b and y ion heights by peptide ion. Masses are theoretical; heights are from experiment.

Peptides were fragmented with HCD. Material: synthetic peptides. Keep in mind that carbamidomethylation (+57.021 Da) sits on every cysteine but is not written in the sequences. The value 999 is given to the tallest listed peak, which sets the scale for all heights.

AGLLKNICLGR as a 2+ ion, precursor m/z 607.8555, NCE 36
[129.0659, 9] (b(2))
[175.1190, 87] (y(1))
[232.1404, 59] (y(2))
[242.1499, 463] (b(3))
[345.2245, 63] (y(3))
[355.2340, 32] (b(4))
[430.7422, 150] (y(7) 2+)
[483.3289, 11] (b(5))
[487.2842, 65] (y(8) 2+)
[505.2551, 217] (y(4))
[543.8262, 23] (y(9) 2+)
[572.3370, 51] (y(10) 2+)
[597.3719, 41] (b(6))
[618.3392, 269] (y(5))
[710.4559, 12] (b(7))
[732.3821, 999] (y(6))
[860.4771, 747] (y(7))
[870.4866, 12] (b(8))
[973.5612, 250] (y(8))
[1086.6453, 11] (y(9))

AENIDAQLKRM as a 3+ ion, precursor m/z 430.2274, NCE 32
[150.0583, 69] (y(1))
[201.0870, 359] (b(2))
[306.1594, 163] (y(2))
[315.1299, 104] (b(3))
[338.2021, 43] (y(5) 2+)
[373.7207, 272] (y(6) 2+)
[428.2140, 24] (b(4))
[431.2342, 364] (y(7) 2+)
[434.2544, 215] (y(3))
[487.7762, 159] (y(8) 2+)
[544.7977, 141] (y(9) 2+)
[547.3384, 388] (y(4))
[609.3190, 47] (y(10) 2+)
[675.3970, 248] (y(5))
[746.4341, 481] (y(6))
[861.4611, 999] (y(7))
[974.5452, 71] (y(8))

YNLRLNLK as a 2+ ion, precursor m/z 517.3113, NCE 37
[147.1128, 999] (y(1))
[260.1969, 230] (y(2))
[278.1135, 146] (b(2))
[547.2987, 109] (b(4))
[660.3828, 176] (b(5))
[756.5090, 211] (y(6))
[774.4257, 737] (b(6))
[870.5519, 235] (y(7))
[887.5098, 192] (b(7))

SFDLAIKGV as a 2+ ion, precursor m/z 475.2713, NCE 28
[118.0863, 38] (y(1))
[175.1077, 100] (y(2))
[235.1077, 704] (b(2))
[300.7076, 10] (y(6) 2+)
[303.2027, 966] (y(3))
[350.1347, 999] (b(3))
[358.2211, 5] (y(7) 2+)
[416.2867, 375] (y(4))
[416.7318, 5] (b(8) 2+)
[431.7553, 36] (y(8) 2+)
[463.2187, 66] (b(4))
[487.3239, 574] (y(5))
[534.2559, 102] (b(5))
[600.4079, 357] (y(6))
[647.3399, 20] (b(6))
[715.4349, 901] (y(7))
[832.4564, 24] (b(8))
[862.5033, 23] (y(8))

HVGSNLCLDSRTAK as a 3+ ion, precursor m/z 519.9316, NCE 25
[147.1128, 75] (y(1))
[237.1346, 292] (b(2))
[281.6690, 108] (y(5) 2+)
[304.6612, 92] (b(6) 2+)
[384.6765, 26] (b(7) 2+)
[395.7245, 69] (y(7) 2+)
[475.7398, 49] (y(8) 2+)
[495.2310, 180] (b(5))
[532.2819, 24] (y(9) 2+)
[562.3307, 68] (y(5))
[608.3151, 239] (b(6))
[661.3301, 999] (y(12) 2+)
[670.8224, 65] (b(12) 2+)
[677.3577, 227] (y(6))
[706.3410, 135] (b(13) 2+)
[710.8643, 402] (y(13) 2+)
[768.3458, 82] (b(7))
[790.4418, 178] (y(7))
[950.4724, 125] (y(8))
[996.4567, 64] (b(9))

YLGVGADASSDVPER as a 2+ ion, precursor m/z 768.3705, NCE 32
[175.1190, 123] (y(1))
[277.1547, 416] (b(2))
[304.1616, 17] (y(2))
[334.1761, 552] (b(3))
[401.2143, 406] (y(3))
[433.2445, 28] (b(4))
[490.2660, 9] (b(5))
[500.2827, 502] (y(4))
[561.3031, 8] (b(6))
[601.7860, 11] (y(12) 2+)
[615.3097, 58] (y(5))
[630.2968, 21] (y(13) 2+)
[676.3301, 25] (b(7))
[686.8388, 6] (y(14) 2+)
[702.3417, 137] (y(6))
[747.3672, 7] (b(8))
[789.3737, 284] (y(7))
[860.4108, 378] (y(8))
[975.4378, 359] (y(9))
[1036.4581, 10] (b(11))
[1046.4749, 185] (y(10))
[1103.4963, 999] (y(11))
[1202.5648, 100] (y(12))
[1259.5862, 508] (y(13))
[1372.6703, 16] (y(14))

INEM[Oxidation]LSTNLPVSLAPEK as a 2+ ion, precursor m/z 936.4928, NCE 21
[147.1128, 38] (y(1))
[228.1343, 58] (b(2))
[276.1554, 9] (y(2))
[357.1768, 104] (b(3))
[373.2082, 979] (y(3))
[444.2453, 528] (y(4))
[504.2122, 295] (b(4))
[557.3293, 77] (y(5))
[617.2963, 322] (b(5))
[644.3614, 246] (y(6))
[704.3284, 105] (b(6))
[743.4298, 17] (y(7))
[758.4080, 93] (y(14) 2+)
[805.3760, 62] (b(7))
[822.9293, 293] (y(15) 2+)
[840.4825, 999] (y(8))
[879.9507, 90] (y(16) 2+)
[919.4189, 144] (b(8))
[953.5666, 257] (y(9))
[1032.5031, 475] (b(9))
[1067.6095, 261] (y(10))
[1129.5558, 7] (b(10))
[1168.6572, 335] (y(11))
[1228.6241, 97] (b(11))
[1255.6892, 669] (y(12))
[1315.6562, 34] (b(12))
[1368.7733, 219] (y(13))
[1428.7402, 121] (b(13))
[1499.7775, 315] (b(14))
[1515.8087, 81] (y(14))
[1644.8513, 33] (y(15))
[1725.8728, 18] (b(16))

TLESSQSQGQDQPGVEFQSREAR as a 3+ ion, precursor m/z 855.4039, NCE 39
[175.1190, 644] (y(1))
[215.1390, 824] (b(2))
[246.1561, 604] (y(2))
[344.1816, 174] (b(3))
[375.1987, 146] (y(3))
[447.2330, 151] (y(7) 2+)
[511.7543, 112] (y(8) 2+)
[589.7993, 206] (y(10) 2+)
[638.3256, 660] (y(11) 2+)
[702.3549, 999] (y(12) 2+)
[759.8684, 111] (y(13) 2+)
[823.8977, 85] (y(14) 2+)
[852.4084, 398] (y(15) 2+)
[893.4588, 98] (y(7))
[959.9537, 275] (y(17) 2+)
[1022.5014, 102] (y(8))
[1067.4990, 117] (y(19) 2+)
[1111.0150, 158] (y(20) 2+)
[1175.5364, 187] (y(21) 2+)
[1275.6440, 92] (y(11))

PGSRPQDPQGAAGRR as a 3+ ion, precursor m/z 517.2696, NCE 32
[155.0815, 18] (b(2))
[175.1190, 68] (y(1))
[265.6615, 5] (y(5) 2+)
[294.1722, 11] (y(6) 2+)
[358.2015, 8] (y(7) 2+)
[369.6801, 36] (b(7) 2+)
[388.2415, 5] (y(3))
[398.2146, 65] (b(4))
[406.7279, 999] (y(8) 2+)
[418.2065, 7] (b(8) 2+)
[459.2786, 16] (y(4))
[464.2414, 8] (y(9) 2+)
[482.2358, 16] (b(9) 2+)
[546.2651, 15] (b(11) 2+)
[576.7971, 26] (y(11) 2+)
[587.3372, 37] (y(6))
[623.3260, 12] (b(6))
[698.3636, 15] (y(13) 2+)
[726.8744, 9] (y(14) 2+)
[738.3529, 332] (b(7))
[835.4057, 9] (b(8))